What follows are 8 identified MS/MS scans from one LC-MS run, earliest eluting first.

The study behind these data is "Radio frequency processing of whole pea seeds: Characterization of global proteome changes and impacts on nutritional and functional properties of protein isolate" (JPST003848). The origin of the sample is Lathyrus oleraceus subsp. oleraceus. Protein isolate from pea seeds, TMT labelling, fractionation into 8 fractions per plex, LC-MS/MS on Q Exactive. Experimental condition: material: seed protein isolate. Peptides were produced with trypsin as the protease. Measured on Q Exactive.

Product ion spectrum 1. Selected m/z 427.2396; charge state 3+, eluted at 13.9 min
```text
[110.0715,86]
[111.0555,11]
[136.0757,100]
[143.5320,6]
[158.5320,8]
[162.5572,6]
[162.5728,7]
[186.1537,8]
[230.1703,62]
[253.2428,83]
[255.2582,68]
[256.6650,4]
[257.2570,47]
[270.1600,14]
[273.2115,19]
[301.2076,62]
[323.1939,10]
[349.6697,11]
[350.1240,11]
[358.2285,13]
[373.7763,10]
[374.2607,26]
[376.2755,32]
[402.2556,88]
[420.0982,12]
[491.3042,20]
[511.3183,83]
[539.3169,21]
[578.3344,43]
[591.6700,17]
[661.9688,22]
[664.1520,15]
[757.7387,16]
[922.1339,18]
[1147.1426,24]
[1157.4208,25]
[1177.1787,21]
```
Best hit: [TMT6plex]-ATHYSDK[TMT6plex] 99%
Modifications: a TMT 6/10/11-plex tag on the N-terminus and a TMT 6/10/11-plex tag on K7 | Formula: C51[13C]8H92N12[15N]2O17
Annotated peaks:
```text
[110.0715,86] (immonium H)
[111.0555,11] (unassigned)
[136.0757,100] (immonium Y)
[143.5320,6] (unassigned)
[158.5320,8] (unassigned)
[162.5572,6] (unassigned)
[162.5728,7] (unassigned)
[186.1537,8] (unassigned)
[230.1703,62] (intact tag)
[253.2428,83] (unassigned)
[255.2582,68] (unassigned)
[256.6650,4] (unassigned)
[257.2570,47] (unassigned)
[270.1600,14] (b3 2+)
[273.2115,19] (a1)
[301.2076,62] (b1)
[323.1939,10] (unassigned)
[349.6697,11] (unassigned)
[350.1240,11] (unassigned)
[358.2285,13] (unassigned)
[373.7763,10] (unassigned)
[374.2607,26] (a2)
[376.2755,32] (y1)
[402.2556,88] (b2)
[420.0982,12] (unassigned)
[491.3042,20] (y2)
[511.3183,83] (a3)
[539.3169,21] (b3)
[578.3344,43] (y3)
[591.6700,17] (unassigned)
[661.9688,22] (unassigned)
[664.1520,15] (unassigned)
[757.7387,16] (unassigned)
[922.1339,18] (unassigned)
[1147.1426,24] (unassigned)
[1157.4208,25] (unassigned)
[1177.1787,21] (unassigned)
```

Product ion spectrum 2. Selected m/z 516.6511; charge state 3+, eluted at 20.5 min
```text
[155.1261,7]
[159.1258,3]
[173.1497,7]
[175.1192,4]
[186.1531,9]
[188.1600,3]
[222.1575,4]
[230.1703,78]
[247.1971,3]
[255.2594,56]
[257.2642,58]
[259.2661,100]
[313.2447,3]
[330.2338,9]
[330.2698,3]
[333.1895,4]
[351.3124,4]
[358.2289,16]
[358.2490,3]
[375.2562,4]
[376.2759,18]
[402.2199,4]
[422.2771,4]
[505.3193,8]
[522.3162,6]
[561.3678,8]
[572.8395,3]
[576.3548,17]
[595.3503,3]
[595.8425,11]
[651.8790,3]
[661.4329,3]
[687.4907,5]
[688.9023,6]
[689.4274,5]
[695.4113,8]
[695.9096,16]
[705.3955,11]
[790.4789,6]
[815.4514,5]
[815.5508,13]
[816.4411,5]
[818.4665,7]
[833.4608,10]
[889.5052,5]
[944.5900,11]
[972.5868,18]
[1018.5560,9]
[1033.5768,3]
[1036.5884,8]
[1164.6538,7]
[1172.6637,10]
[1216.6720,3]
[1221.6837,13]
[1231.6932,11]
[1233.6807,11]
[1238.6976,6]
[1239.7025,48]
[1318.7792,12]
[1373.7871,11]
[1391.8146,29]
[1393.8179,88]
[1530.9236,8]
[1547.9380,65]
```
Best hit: [TMT6plex]-QK[TMT6plex]QEAEK[TMT6plex] 99%
Modifications: a TMT 6/10/11-plex tag on the N-terminus, a TMT 6/10/11-plex tag on K2 and a TMT 6/10/11-plex tag on K7 | Formula: C59[13C]12H121N14[15N]3O20
Annotated peaks:
```text
[155.1261,7] (unassigned)
[159.1258,3] (unassigned)
[173.1497,7] (unassigned)
[175.1192,4] (unassigned)
[186.1531,9] (unassigned)
[188.1600,3] (unassigned)
[222.1575,4] (unassigned)
[230.1703,78] (intact tag)
[247.1971,3] (unassigned)
[255.2594,56] (unassigned)
[257.2642,58] (unassigned)
[259.2661,100] (unassigned)
[313.2447,3] (unassigned)
[330.2338,9] (a1)
[330.2698,3] (unassigned)
[333.1895,4] (unassigned)
[351.3124,4] (unassigned)
[358.2289,16] (b1)
[358.2490,3] (b2 2+)
[375.2562,4] (unassigned)
[376.2759,18] (y1)
[402.2199,4] (unassigned)
[422.2771,4] (b3 2+)
[505.3193,8] (y2)
[522.3162,6] (b5 2+)
[561.3678,8] (unassigned)
[572.8395,3] (unassigned)
[576.3548,17] (y3)
[595.3503,3] (unassigned)
[595.8425,11] (unassigned)
[651.8790,3] (unassigned)
[661.4329,3] (unassigned)
[687.4907,5] (a2)
[688.9023,6] (unassigned)
[689.4274,5] (unassigned)
[695.4113,8] (unassigned)
[695.9096,16] (unassigned)
[705.3955,11] (y4)
[790.4789,6] (unassigned)
[815.4514,5] (y5-H2O)
[815.5508,13] (a3)
[816.4411,5] (unassigned)
[818.4665,7] (unassigned)
[833.4608,10] (y5)
[889.5052,5] (unassigned)
[944.5900,11] (a4)
[972.5868,18] (b4)
[1018.5560,9] (unassigned)
[1033.5768,3] (unassigned)
[1036.5884,8] (unassigned)
[1164.6538,7] (unassigned)
[1172.6637,10] (b6)
[1216.6720,3] (unassigned)
[1221.6837,13] (unassigned)
[1231.6932,11] (unassigned)
[1233.6807,11] (unassigned)
[1238.6976,6] (unassigned)
[1239.7025,48] (unassigned)
[1318.7792,12] (unassigned)
[1373.7871,11] (unassigned)
[1391.8146,29] (unassigned)
[1393.8179,88] (unassigned)
[1530.9236,8] (unassigned)
[1547.9380,65] (precursor)
```

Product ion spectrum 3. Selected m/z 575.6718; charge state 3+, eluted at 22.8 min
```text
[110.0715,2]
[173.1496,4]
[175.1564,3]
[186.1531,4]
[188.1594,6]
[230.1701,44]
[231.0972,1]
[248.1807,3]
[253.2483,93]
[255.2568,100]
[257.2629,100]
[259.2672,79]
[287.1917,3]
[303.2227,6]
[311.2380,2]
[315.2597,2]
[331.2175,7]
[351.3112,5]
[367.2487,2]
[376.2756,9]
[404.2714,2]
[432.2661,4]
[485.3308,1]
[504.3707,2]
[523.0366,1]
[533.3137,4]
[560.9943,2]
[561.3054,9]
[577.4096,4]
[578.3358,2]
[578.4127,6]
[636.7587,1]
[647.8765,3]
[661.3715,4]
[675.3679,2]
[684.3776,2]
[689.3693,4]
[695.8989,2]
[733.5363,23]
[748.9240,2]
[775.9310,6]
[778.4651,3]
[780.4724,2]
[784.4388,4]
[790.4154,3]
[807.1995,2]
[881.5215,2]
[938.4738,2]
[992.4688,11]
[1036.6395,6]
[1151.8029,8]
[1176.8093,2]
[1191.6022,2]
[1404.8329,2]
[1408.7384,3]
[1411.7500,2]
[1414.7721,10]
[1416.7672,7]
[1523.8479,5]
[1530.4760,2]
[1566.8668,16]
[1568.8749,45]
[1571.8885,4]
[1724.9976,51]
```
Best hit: [TMT6plex]-TTEQTSDK[TMT6plex]K[TMT6plex] 90%
Modifications: a TMT 6/10/11-plex tag on the N-terminus, a TMT 6/10/11-plex tag on K8 and a TMT 6/10/11-plex tag on K9 | Formula: C65[13C]12H132N15[15N]3O25
Annotated peaks:
```text
[110.0715,2] (unassigned)
[173.1496,4] (unassigned)
[175.1564,3] (unassigned)
[186.1531,4] (unassigned)
[188.1594,6] (unassigned)
[230.1701,44] (intact tag)
[231.0972,1] (unassigned)
[248.1807,3] (unassigned)
[253.2483,93] (unassigned)
[255.2568,100] (unassigned)
[257.2629,100] (unassigned)
[259.2672,79] (unassigned)
[287.1917,3] (unassigned)
[303.2227,6] (a1)
[311.2380,2] (unassigned)
[315.2597,2] (unassigned)
[331.2175,7] (b1)
[351.3112,5] (unassigned)
[367.2487,2] (unassigned)
[376.2756,9] (y1)
[404.2714,2] (a2)
[432.2661,4] (b2)
[485.3308,1] (unassigned)
[504.3707,2] (unassigned)
[523.0366,1] (unassigned)
[533.3137,4] (a3)
[560.9943,2] (unassigned)
[561.3054,9] (b3)
[577.4096,4] (unassigned)
[578.3358,2] (unassigned)
[578.4127,6] (unassigned)
[636.7587,1] (unassigned)
[647.8765,3] (unassigned)
[661.3715,4] (a4)
[675.3679,2] (b8 2+)
[684.3776,2] (unassigned)
[689.3693,4] (b4)
[695.8989,2] (unassigned)
[733.5363,23] (y2)
[748.9240,2] (unassigned)
[775.9310,6] (unassigned)
[778.4651,3] (unassigned)
[780.4724,2] (unassigned)
[784.4388,4] (unassigned)
[790.4154,3] (b5)
[807.1995,2] (unassigned)
[881.5215,2] (unassigned)
[938.4738,2] (unassigned)
[992.4688,11] (b7)
[1036.6395,6] (y5)
[1151.8029,8] (unassigned)
[1176.8093,2] (unassigned)
[1191.6022,2] (unassigned)
[1404.8329,2] (unassigned)
[1408.7384,3] (unassigned)
[1411.7500,2] (unassigned)
[1414.7721,10] (unassigned)
[1416.7672,7] (unassigned)
[1523.8479,5] (unassigned)
[1530.4760,2] (unassigned)
[1566.8668,16] (unassigned)
[1568.8749,45] (unassigned)
[1571.8885,4] (unassigned)
[1724.9976,51] (precursor)
```

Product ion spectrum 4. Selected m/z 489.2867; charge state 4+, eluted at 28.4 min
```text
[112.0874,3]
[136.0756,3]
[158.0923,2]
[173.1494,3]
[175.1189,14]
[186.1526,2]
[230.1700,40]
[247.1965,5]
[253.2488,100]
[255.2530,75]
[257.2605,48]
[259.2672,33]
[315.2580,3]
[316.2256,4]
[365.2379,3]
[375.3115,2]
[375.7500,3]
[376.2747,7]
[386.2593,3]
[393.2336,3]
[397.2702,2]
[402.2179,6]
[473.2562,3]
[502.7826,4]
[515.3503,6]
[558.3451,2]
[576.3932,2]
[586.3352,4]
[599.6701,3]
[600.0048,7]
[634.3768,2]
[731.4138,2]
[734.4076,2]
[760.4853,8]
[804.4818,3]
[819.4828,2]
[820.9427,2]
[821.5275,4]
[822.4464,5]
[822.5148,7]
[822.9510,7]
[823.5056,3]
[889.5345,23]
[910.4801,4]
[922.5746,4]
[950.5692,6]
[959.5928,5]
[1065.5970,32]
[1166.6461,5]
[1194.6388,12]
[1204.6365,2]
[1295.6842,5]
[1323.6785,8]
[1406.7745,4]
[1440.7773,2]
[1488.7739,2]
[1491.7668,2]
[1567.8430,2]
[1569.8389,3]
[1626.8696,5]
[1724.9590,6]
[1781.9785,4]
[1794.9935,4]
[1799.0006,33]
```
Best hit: [TMT6plex]-YK[TMT6plex]AEDEEVK[TMT6plex]R 99%
Modifications: a TMT 6/10/11-plex tag on the N-terminus, a TMT 6/10/11-plex tag on K2 and a TMT 6/10/11-plex tag on K9 | Formula: C78[13C]12H147N18[15N]3O26
Annotated peaks:
```text
[112.0874,3] (immonium R-NH3)
[136.0756,3] (immonium Y)
[158.0923,2] (y1-NH3)
[173.1494,3] (unassigned)
[175.1189,14] (y1)
[186.1526,2] (unassigned)
[230.1700,40] (intact tag)
[247.1965,5] (unassigned)
[253.2488,100] (unassigned)
[255.2530,75] (unassigned)
[257.2605,48] (unassigned)
[259.2672,33] (unassigned)
[315.2580,3] (unassigned)
[316.2256,4] (y3 2+)
[365.2379,3] (a1)
[375.3115,2] (unassigned)
[375.7500,3] (b2 2+)
[376.2747,7] (unassigned)
[386.2593,3] (unassigned)
[393.2336,3] (b1)
[397.2702,2] (unassigned)
[402.2179,6] (y8 3+)
[473.2562,3] (unassigned)
[502.7826,4] (y6 2+)
[515.3503,6] (y2-NH3)
[558.3451,2] (int K[TMT6plex]AE)
[576.3932,2] (unassigned)
[586.3352,4] (unassigned)
[599.6701,3] (unassigned)
[600.0048,7] (unassigned)
[634.3768,2] (unassigned)
[731.4138,2] (unassigned)
[734.4076,2] (unassigned)
[760.4853,8] (y4)
[804.4818,3] (unassigned)
[819.4828,2] (unassigned)
[820.9427,2] (unassigned)
[821.5275,4] (b3)
[822.4464,5] (unassigned)
[822.5148,7] (unassigned)
[822.9510,7] (unassigned)
[823.5056,3] (unassigned)
[889.5345,23] (y5)
[910.4801,4] (unassigned)
[922.5746,4] (a4)
[950.5692,6] (b4)
[959.5928,5] (unassigned)
[1065.5970,32] (b5)
[1166.6461,5] (a6)
[1194.6388,12] (b6)
[1204.6365,2] (y8)
[1295.6842,5] (a7)
[1323.6785,8] (b7)
[1406.7745,4] (unassigned)
[1440.7773,2] (unassigned)
[1488.7739,2] (unassigned)
[1491.7668,2] (unassigned)
[1567.8430,2] (unassigned)
[1569.8389,3] (unassigned)
[1626.8696,5] (unassigned)
[1724.9590,6] (unassigned)
[1781.9785,4] (unassigned)
[1794.9935,4] (unassigned)
[1799.0006,33] (unassigned)
```

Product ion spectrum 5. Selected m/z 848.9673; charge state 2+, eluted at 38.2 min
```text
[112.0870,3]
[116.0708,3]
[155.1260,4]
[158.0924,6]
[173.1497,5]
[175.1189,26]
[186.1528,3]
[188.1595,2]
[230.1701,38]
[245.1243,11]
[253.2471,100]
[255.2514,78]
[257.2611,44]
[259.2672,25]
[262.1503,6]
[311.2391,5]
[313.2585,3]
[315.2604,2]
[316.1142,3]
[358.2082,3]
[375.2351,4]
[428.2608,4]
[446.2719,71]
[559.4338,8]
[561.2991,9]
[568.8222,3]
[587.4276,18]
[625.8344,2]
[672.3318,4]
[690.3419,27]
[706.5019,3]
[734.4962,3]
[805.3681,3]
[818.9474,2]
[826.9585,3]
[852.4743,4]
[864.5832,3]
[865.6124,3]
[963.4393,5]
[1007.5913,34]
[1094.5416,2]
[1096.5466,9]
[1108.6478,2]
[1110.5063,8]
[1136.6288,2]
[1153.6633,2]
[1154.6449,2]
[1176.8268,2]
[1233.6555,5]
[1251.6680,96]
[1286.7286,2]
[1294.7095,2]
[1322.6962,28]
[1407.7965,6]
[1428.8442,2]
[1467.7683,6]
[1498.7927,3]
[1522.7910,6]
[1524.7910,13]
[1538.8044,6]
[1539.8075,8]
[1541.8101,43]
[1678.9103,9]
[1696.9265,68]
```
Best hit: [TMT6plex]-K[TMT6plex]FGTDEDALSR 99%
Modifications: a TMT 6/10/11-plex tag on the N-terminus and a TMT 6/10/11-plex tag on K1 | Formula: C68[13C]8H123N17[15N]2O24
Annotated peaks:
```text
[112.0870,3] (immonium R-NH3)
[116.0708,3] (unassigned)
[155.1260,4] (unassigned)
[158.0924,6] (y1-NH3)
[173.1497,5] (unassigned)
[175.1189,26] (y1)
[186.1528,3] (unassigned)
[188.1595,2] (unassigned)
[230.1701,38] (intact tag)
[245.1243,11] (y2-NH3)
[253.2471,100] (unassigned)
[255.2514,78] (unassigned)
[257.2611,44] (unassigned)
[259.2672,25] (unassigned)
[262.1503,6] (y2)
[311.2391,5] (unassigned)
[313.2585,3] (unassigned)
[315.2604,2] (unassigned)
[316.1142,3] (int EDA)
[358.2082,3] (y3-NH3)
[375.2351,4] (y3)
[428.2608,4] (y4-H2O)
[446.2719,71] (y4)
[559.4338,8] (a1)
[561.2991,9] (y5)
[568.8222,3] (b6 2+)
[587.4276,18] (b1)
[625.8344,2] (unassigned)
[672.3318,4] (y6-H2O)
[690.3419,27] (y6)
[706.5019,3] (a2)
[734.4962,3] (b2)
[805.3681,3] (y7)
[818.9474,2] (unassigned)
[826.9585,3] (unassigned)
[852.4743,4] (unassigned)
[864.5832,3] (unassigned)
[865.6124,3] (unassigned)
[963.4393,5] (y9)
[1007.5913,34] (b5)
[1094.5416,2] (unassigned)
[1096.5466,9] (unassigned)
[1108.6478,2] (unassigned)
[1110.5063,8] (y10)
[1136.6288,2] (b6)
[1153.6633,2] (unassigned)
[1154.6449,2] (unassigned)
[1176.8268,2] (unassigned)
[1233.6555,5] (b7-H2O)
[1251.6680,96] (b7)
[1286.7286,2] (unassigned)
[1294.7095,2] (a8)
[1322.6962,28] (b8)
[1407.7965,6] (unassigned)
[1428.8442,2] (unassigned)
[1467.7683,6] (unassigned)
[1498.7927,3] (unassigned)
[1522.7910,6] (unassigned)
[1524.7910,13] (unassigned)
[1538.8044,6] (unassigned)
[1539.8075,8] (unassigned)
[1541.8101,43] (unassigned)
[1678.9103,9] (unassigned)
[1696.9265,68] (precursor)
```

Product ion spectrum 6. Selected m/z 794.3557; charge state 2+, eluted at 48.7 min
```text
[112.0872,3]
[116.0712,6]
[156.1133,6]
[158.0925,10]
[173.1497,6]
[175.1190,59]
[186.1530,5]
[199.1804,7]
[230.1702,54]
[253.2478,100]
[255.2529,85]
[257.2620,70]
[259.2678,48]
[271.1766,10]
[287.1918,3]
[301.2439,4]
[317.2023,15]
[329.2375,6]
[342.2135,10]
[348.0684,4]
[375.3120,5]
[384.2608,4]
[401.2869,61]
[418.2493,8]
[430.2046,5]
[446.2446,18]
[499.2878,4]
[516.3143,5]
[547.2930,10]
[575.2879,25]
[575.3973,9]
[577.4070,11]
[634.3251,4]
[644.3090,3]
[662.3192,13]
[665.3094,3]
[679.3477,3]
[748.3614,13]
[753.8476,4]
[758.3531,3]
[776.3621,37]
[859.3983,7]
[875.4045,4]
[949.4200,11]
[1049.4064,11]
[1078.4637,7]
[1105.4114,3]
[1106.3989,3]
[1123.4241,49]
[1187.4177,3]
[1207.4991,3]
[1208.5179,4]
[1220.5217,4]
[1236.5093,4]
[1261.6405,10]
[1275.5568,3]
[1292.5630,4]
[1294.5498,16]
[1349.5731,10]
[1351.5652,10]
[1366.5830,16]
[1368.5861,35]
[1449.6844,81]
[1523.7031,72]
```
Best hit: [+229.1629]-SEESNM[+15.9949]C[+45.9877]DLLR 90%
Annotated peaks:
```text
[112.0872,3] (immonium R-NH3)
[116.0712,6] (unassigned)
[156.1133,6] (unassigned)
[158.0925,10] (y1-NH3)
[173.1497,6] (unassigned)
[175.1190,59] (y1)
[186.1530,5] (unassigned)
[199.1804,7] (unassigned)
[230.1702,54] (intact tag)
[253.2478,100] (unassigned)
[255.2529,85] (unassigned)
[257.2620,70] (unassigned)
[259.2678,48] (unassigned)
[271.1766,10] (y2-NH3)
[287.1918,3] (unassigned)
[301.2439,4] (unassigned)
[317.2023,15] (b1)
[329.2375,6] (unassigned)
[342.2135,10] (unassigned)
[348.0684,4] (unassigned)
[375.3120,5] (unassigned)
[384.2608,4] (y3-NH3)
[401.2869,61] (y3)
[418.2493,8] (a2)
[430.2046,5] (unassigned)
[446.2446,18] (b2)
[499.2878,4] (y4-NH3)
[516.3143,5] (y4)
[547.2930,10] (a3)
[575.2879,25] (b3)
[575.3973,9] (unassigned)
[577.4070,11] (unassigned)
[634.3251,4] (a4)
[644.3090,3] (b4-H2O)
[662.3192,13] (b4)
[665.3094,3] (y5)
[679.3477,3] (unassigned)
[748.3614,13] (unassigned)
[753.8476,4] (unassigned)
[758.3531,3] (b5-H2O)
[776.3621,37] (b5)
[859.3983,7] (b6-CH4SO)
[875.4045,4] (unassigned)
[949.4200,11] (y8-CH4SO)
[1049.4064,11] (unassigned)
[1078.4637,7] (y9-CH4SO)
[1105.4114,3] (unassigned)
[1106.3989,3] (unassigned)
[1123.4241,49] (b8-CH4SO)
[1187.4177,3] (b8)
[1207.4991,3] (unassigned)
[1208.5179,4] (unassigned)
[1220.5217,4] (unassigned)
[1236.5093,4] (b9-CH4SO)
[1261.6405,10] (unassigned)
[1275.5568,3] (unassigned)
[1292.5630,4] (unassigned)
[1294.5498,16] (unassigned)
[1349.5731,10] (unassigned)
[1351.5652,10] (unassigned)
[1366.5830,16] (unassigned)
[1368.5861,35] (unassigned)
[1449.6844,81] (unassigned)
[1523.7031,72] (unassigned)
```

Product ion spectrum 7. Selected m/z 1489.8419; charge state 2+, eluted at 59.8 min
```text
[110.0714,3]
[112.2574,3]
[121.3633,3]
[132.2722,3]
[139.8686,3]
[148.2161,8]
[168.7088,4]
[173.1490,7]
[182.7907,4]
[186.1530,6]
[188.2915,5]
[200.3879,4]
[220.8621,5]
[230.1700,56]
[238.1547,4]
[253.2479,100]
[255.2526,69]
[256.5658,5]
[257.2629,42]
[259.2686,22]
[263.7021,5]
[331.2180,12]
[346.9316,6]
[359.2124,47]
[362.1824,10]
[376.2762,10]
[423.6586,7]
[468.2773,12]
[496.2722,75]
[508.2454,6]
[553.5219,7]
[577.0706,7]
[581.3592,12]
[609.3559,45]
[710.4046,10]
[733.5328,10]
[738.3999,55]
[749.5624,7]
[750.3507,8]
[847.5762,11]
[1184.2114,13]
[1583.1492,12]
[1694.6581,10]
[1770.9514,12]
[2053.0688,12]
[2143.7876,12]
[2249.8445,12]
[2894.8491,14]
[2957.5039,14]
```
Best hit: [TMT6plex]-EHLEPNLEGLTVEEAIQNK[TMT6plex]K[TMT6plex] 90%
Modifications: a TMT 6/10/11-plex tag on the N-terminus, a TMT 6/10/11-plex tag on K19 and a TMT 6/10/11-plex tag on K20 | Formula: C123[13C]12H223N30[15N]3O41
Annotated peaks:
```text
[110.0714,3] (immonium H)
[112.2574,3] (unassigned)
[121.3633,3] (unassigned)
[132.2722,3] (unassigned)
[139.8686,3] (unassigned)
[148.2161,8] (unassigned)
[168.7088,4] (unassigned)
[173.1490,7] (unassigned)
[182.7907,4] (unassigned)
[186.1530,6] (unassigned)
[188.2915,5] (unassigned)
[200.3879,4] (unassigned)
[220.8621,5] (unassigned)
[230.1700,56] (intact tag)
[238.1547,4] (unassigned)
[253.2479,100] (unassigned)
[255.2526,69] (unassigned)
[256.5658,5] (unassigned)
[257.2629,42] (unassigned)
[259.2686,22] (unassigned)
[263.7021,5] (unassigned)
[331.2180,12] (a1)
[346.9316,6] (unassigned)
[359.2124,47] (b1)
[362.1824,10] (unassigned)
[376.2762,10] (y1)
[423.6586,7] (unassigned)
[468.2773,12] (a2)
[496.2722,75] (b2)
[508.2454,6] (unassigned)
[553.5219,7] (unassigned)
[577.0706,7] (unassigned)
[581.3592,12] (a3)
[609.3559,45] (b3)
[710.4046,10] (a4)
[733.5328,10] (y2)
[738.3999,55] (b4)
[749.5624,7] (unassigned)
[750.3507,8] (unassigned)
[847.5762,11] (y3)
[1184.2114,13] (unassigned)
[1583.1492,12] (unassigned)
[1694.6581,10] (unassigned)
[1770.9514,12] (unassigned)
[2053.0688,12] (unassigned)
[2143.7876,12] (unassigned)
[2249.8445,12] (unassigned)
[2894.8491,14] (unassigned)
[2957.5039,14] (unassigned)
```

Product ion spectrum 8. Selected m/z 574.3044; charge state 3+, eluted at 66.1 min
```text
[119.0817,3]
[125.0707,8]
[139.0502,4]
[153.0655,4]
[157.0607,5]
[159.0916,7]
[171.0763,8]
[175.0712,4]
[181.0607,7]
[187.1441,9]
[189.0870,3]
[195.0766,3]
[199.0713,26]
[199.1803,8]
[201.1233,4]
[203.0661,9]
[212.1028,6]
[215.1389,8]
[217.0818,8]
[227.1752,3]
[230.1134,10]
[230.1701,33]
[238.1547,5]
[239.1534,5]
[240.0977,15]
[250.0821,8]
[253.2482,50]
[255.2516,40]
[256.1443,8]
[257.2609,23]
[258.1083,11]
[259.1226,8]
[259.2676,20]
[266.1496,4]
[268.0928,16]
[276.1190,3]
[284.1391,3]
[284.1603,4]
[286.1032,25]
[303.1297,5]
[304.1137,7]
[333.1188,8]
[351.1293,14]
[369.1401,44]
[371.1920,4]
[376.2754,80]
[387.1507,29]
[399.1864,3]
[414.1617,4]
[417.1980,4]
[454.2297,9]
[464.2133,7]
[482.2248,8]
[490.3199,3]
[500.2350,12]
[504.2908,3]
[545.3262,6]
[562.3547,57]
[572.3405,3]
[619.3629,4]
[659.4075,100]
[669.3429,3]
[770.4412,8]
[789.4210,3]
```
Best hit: [Acetyl]-SSSTLISDTQPWK[TMT6plex] 90%
Modifications: acetylation on the N-terminus and a TMT 6/10/11-plex tag on K13 | Formula: C73[13C]4H122N17[15N]O26
Annotated peaks:
```text
[119.0817,3] (unassigned)
[125.0707,8] (unassigned)
[139.0502,4] (unassigned)
[153.0655,4] (unassigned)
[157.0607,5] (int SS-H2O)
[159.0916,7] (immonium W)
[171.0763,8] (unassigned)
[175.0712,4] (int SS)
[181.0607,7] (unassigned)
[187.1441,9] (int TL-CO)
[189.0870,3] (a2)
[195.0766,3] (unassigned)
[199.0713,26] (b2-H2O)
[199.1803,8] (int LI-CO)
[201.1233,4] (int IS)
[203.0661,9] (int SD)
[212.1028,6] (int TQ-H2O)
[215.1389,8] (int TL)
[217.0818,8] (b2)
[227.1752,3] (int LI)
[230.1134,10] (int TQ)
[230.1701,33] (intact tag)
[238.1547,5] (unassigned)
[239.1534,5] (unassigned)
[240.0977,15] (unassigned)
[250.0821,8] (unassigned)
[253.2482,50] (unassigned)
[255.2516,40] (unassigned)
[256.1443,8] (int PW-CO)
[257.2609,23] (unassigned)
[258.1083,11] (unassigned)
[259.1226,8] (unassigned)
[259.2676,20] (unassigned)
[266.1496,4] (unassigned)
[268.0928,16] (unassigned)
[276.1190,3] (a3)
[284.1391,3] (int PW)
[284.1603,4] (unassigned)
[286.1032,25] (b3-H2O)
[303.1297,5] (unassigned)
[304.1137,7] (b3)
[333.1188,8] (unassigned)
[351.1293,14] (unassigned)
[369.1401,44] (unassigned)
[371.1920,4] (unassigned)
[376.2754,80] (y1)
[387.1507,29] (b4-H2O)
[399.1864,3] (unassigned)
[414.1617,4] (unassigned)
[417.1980,4] (int ISDT)
[454.2297,9] (unassigned)
[464.2133,7] (unassigned)
[482.2248,8] (unassigned)
[490.3199,3] (unassigned)
[500.2350,12] (b5-H2O)
[504.2908,3] (unassigned)
[545.3262,6] (y2-NH3)
[562.3547,57] (y2)
[572.3405,3] (unassigned)
[619.3629,4] (unassigned)
[659.4075,100] (y3)
[669.3429,3] (unassigned)
[770.4412,8] (y4-NH3)
[789.4210,3] (unassigned)
```